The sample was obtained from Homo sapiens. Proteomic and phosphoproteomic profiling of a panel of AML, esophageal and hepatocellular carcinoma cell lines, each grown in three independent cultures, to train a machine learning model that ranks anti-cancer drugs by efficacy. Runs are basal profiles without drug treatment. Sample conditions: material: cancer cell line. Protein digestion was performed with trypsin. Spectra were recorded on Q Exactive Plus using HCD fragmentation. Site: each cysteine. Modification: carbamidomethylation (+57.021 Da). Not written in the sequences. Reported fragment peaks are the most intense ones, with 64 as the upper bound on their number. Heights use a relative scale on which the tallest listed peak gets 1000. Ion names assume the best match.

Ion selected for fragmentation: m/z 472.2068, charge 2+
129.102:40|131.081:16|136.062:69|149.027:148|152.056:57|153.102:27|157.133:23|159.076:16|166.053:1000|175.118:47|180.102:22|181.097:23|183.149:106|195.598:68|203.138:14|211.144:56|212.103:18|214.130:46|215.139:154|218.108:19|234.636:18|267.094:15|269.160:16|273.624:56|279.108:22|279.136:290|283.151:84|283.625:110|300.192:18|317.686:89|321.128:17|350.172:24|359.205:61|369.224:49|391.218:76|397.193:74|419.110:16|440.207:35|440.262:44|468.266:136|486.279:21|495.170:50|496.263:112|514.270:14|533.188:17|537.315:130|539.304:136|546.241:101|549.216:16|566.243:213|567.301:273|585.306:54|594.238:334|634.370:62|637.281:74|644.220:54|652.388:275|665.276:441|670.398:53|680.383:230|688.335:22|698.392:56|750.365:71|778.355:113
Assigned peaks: 166.053 -> y1, 279.136 -> y2, 350.172 -> y3, 214.130 -> b2, 495.170 -> b4, 594.238 -> b5, 665.276 -> b6, 778.355 -> b7, 215.139 -> y2-CH4SO, 283.151 -> b3-H3PO4, 397.193 -> b4-H3PO4, 496.263 -> b5-H3PO4, 567.301 -> b6-H3PO4, 680.383 -> b7-H3PO4, 566.243 -> a5, 637.281 -> a6, 750.365 -> a7, 440.207 -> precursor-CH4SO^2
Proposed peptides:
#1 RGS[Phospho]NVALM[Oxidation], very strong, 99%
PTMs: phosphorylation on S3 and oxidation on M8
Formula: C34H63N12O15PS
Precursor error: -0.4 ppm
Bonds covered: 5 of 7
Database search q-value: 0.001
Source protein: Tyrosine-protein phosphatase non-receptor type 7 (PTPN7, P35236)
Residues: 42-49
Taxon: Homo sapiens
Cleavage: one end was not made by the enzyme
Order not fixed by the main ion series: R1-G2, S3-N4